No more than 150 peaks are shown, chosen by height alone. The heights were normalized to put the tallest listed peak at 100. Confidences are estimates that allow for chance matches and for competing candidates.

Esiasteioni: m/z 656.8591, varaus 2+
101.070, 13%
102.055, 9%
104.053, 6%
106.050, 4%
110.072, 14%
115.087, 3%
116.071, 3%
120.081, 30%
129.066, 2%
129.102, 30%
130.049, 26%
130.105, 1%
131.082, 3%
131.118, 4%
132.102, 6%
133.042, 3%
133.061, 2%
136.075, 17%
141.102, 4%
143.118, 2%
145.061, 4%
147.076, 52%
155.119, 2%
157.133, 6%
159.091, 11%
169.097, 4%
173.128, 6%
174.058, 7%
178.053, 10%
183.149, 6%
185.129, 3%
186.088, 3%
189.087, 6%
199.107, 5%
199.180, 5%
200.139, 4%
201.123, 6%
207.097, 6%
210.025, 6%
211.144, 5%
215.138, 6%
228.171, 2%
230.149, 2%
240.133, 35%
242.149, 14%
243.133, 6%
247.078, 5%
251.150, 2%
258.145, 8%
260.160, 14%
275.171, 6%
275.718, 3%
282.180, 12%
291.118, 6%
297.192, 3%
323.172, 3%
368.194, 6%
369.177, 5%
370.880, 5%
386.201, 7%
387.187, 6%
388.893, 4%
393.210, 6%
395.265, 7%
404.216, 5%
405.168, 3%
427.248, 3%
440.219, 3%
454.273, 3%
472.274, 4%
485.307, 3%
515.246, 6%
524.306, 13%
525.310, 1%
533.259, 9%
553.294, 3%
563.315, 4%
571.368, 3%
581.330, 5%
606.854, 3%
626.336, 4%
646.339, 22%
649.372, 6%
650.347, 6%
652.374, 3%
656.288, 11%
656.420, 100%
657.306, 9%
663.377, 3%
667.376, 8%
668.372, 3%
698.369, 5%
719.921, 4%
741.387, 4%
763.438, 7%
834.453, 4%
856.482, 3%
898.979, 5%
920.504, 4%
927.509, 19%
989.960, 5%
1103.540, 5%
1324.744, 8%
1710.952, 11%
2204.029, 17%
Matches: {"GSLQPLALEGSLQ": "99%"}
Mods: none
Molecular formula: C57H97N15O20
Calculated monoisotopic mass: 1311.7034 Da
Bonds covered: 8 of 12
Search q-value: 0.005
Residues whose order the peaks leave open: G1-S2, P5-A7, G10-S11
Fragment matches:
m/z 101.07: imm. Q
m/z 102.06: imm. E
m/z 129.07: y1-H2O
m/z 130.05: y1-NH3
m/z 145.06: b2
m/z 147.08: y1
m/z 230.15: a3
m/z 240.13: b3-H2O
m/z 242.15: y2-H2O
m/z 243.13: y2-NH3
m/z 258.15: b3
m/z 260.16: y2
m/z 282.18: PLA internal
m/z 368.19: b4-H2O
m/z 369.18: b4-NH3
m/z 386.20: b4
m/z 387.19: y4-NH3
m/z 395.27: PLAL internal
m/z 404.22: y4
m/z 515.25: y5-H2O
m/z 524.31: PLALE internal
m/z 525.31: PLALE internal iso1
m/z 533.26: y5
m/z 581.33: PLALEG internal
m/z 646.34: y6
m/z 649.37: b7-H2O
m/z 650.35: b7-NH3
m/z 667.38: b7
m/z 763.44: b8-NH3
m/z 927.51: y9

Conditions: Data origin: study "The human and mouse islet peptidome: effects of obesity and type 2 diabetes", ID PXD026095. The study covers Homo sapiens and Mus musculus. These peptides were analyzed without prior protease digestion. Instrument: Q Exactive.